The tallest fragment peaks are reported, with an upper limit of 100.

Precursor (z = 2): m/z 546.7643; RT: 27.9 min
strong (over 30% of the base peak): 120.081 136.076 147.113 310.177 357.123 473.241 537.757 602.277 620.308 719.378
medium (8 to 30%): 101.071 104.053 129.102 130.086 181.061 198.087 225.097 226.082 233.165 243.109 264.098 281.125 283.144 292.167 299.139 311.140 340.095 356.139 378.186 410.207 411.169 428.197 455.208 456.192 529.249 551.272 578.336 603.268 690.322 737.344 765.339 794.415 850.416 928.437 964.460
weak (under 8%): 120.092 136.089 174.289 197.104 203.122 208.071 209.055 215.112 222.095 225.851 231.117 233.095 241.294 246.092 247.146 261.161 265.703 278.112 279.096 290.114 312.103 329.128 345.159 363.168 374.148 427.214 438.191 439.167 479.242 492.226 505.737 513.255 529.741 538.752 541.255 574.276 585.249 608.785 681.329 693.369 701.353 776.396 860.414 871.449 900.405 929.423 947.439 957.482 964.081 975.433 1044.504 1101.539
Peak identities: 147.11 (y1); 310.18 (y2); 473.24 (y3); 620.31 (y4); 719.38 (y5); 850.42 (y6); 964.46 (y7); 243.11 (b2); 374.15 (b3); 129.10 (y1-H2O); 130.09 (y1-NH3); 292.17 (y2-H2O); 947.44 (y7-NH3); 225.10 (b2-H2O); 226.08 (b2-NH3); 356.14 (b3-H2O); 357.12 (b3-NH3); 455.21 (b4-H2O); 456.19 (b4-NH3); 602.28 (b5-H2O); 765.34 (b6-H2O); 101.07 (a1); 215.11 (a2); 537.76 (precursor-H2O++); 203.12 (internal-MV-CO); 231.12 (internal-MV); 246.09 (internal-NM); 247.15 (internal-VF); 283.14 (internal-FY-CO); 311.14 (internal-FY); 345.16 (internal-NMV); 378.19 (internal-MVF); 410.21 (internal-VFY); 492.23 (internal-NMVF); 104.05 (imm(M)); 120.08 (imm(F)); 136.08 (imm(Y))
Candidate: QNMVFYYK
Probability correct: 0.99
Chemical formula: C52H73N11O13S | Calculated monoisotopic mass: 1091.5110 Da | Mass error: +2.8 ppm | Matched intensity: 71% | Cleavages seen: 7 of 7 | Source protein: Ig-like domain-containing protein (Celly_1322, F0RHA8) | Location: 727-734 | Protein's organism: Cellulophaga lytica
Likely co-fragmented peptide: FLYDGSYTDFRQK, charge 3, m/z 547.27; its peaks: 261.16 (b2); 693.37 (y5); 794.42 (y6); 957.48 (y7); 1044.50 (y8); 1101.54 (y9)

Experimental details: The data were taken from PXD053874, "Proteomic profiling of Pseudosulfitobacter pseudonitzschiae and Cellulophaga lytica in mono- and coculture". Species listed for the study: Cellulophaga lytica and Pseudosulfitobacter pseudonitzschiae. Conditions of this sample: material: cells from agar colonies; medium: RMAR agar (1.2% agar). The peptides result from digestion with trypsin. MS instrument: Orbitrap Exploris 480 | fragmentation: HCD.